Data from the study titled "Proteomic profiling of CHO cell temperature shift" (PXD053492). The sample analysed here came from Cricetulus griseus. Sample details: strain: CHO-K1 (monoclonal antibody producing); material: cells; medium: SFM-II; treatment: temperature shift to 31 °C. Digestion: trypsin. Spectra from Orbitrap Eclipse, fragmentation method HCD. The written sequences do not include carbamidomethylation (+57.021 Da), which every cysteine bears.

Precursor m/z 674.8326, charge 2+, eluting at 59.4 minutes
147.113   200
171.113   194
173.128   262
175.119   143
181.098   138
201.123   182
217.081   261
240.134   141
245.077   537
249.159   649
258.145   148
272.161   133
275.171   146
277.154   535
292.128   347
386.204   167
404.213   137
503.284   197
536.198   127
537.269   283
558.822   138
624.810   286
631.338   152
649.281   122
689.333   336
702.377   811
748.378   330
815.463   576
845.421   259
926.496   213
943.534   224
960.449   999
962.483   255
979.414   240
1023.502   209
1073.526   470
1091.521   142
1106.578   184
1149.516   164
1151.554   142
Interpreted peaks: {"147.113": "y1+ +K", "275.171": "y2+ +Q", "748.378": "y7+", "962.483": "y9+ +DV", "1091.521": "y10+ +E", "258.145": "b3+ +GSL", "240.134": "b3-H2O+"}
Top candidate: GSLEDVSADVTQK (confidence 90%)
Mods: none
Formula: C55H93N15O24
Precursor mass error: -0.8 ppm
Share of listed intensity explained: 12%
Cleavages seen: 5 of 12
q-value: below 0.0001
Source protein: Zinc finger CCCH type, antiviral 1 (Zc3hav1, G3HH79)
Species: Cricetulus griseus
Neutral mass: 1347.651 Da
Order not fixed by the main ion series: G1-L3, D5-V6, S7-T11